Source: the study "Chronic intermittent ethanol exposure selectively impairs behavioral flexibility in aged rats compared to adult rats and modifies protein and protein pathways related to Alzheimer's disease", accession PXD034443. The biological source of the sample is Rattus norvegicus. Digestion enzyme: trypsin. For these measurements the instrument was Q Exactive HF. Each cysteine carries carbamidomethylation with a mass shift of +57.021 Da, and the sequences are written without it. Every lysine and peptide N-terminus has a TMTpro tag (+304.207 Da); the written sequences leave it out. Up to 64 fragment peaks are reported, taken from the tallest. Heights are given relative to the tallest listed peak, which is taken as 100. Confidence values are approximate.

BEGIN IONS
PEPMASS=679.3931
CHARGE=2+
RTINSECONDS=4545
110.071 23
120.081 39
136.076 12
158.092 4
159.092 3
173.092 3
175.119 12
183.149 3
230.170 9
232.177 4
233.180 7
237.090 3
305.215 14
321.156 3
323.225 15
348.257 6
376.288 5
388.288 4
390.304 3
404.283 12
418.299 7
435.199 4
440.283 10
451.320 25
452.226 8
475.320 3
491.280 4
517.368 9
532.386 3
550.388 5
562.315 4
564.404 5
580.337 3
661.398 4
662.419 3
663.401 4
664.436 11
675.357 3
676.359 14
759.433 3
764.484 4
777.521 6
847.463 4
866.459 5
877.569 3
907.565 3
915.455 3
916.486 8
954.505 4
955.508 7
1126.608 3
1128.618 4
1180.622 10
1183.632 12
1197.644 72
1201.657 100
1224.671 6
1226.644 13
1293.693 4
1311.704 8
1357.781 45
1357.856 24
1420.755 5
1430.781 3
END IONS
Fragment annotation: 175.119 -> y(1) +R; 452.226 -> y(3) +NY; 954.505 -> y(7); 404.283 -> b(1) +V; 517.368 -> b(2) +I; 664.436 -> b(3) +F; 777.521 -> b(4) +L; 158.092 -> y(1)-NH3; 321.156 -> y(2)-NH3; 435.199 -> y(3)-NH3; 376.288 -> a(1); 1357.781 -> precursor; 120.081 -> imm F; 136.076 -> imm Y; 305.215 -> cleaved tag
Peptide call: VIFLENYR
Assignment confidence: very high
Mods: only the fixed ones
Formula: C58[13C]7H101N13[15N]2O16
Monoisotopic mass: 1356.7726 Da
Share of listed intensity explained: 28%
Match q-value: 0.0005
Measured neutral mass: 1356.772 Da
Order not fixed by the main ion series: N6-Y7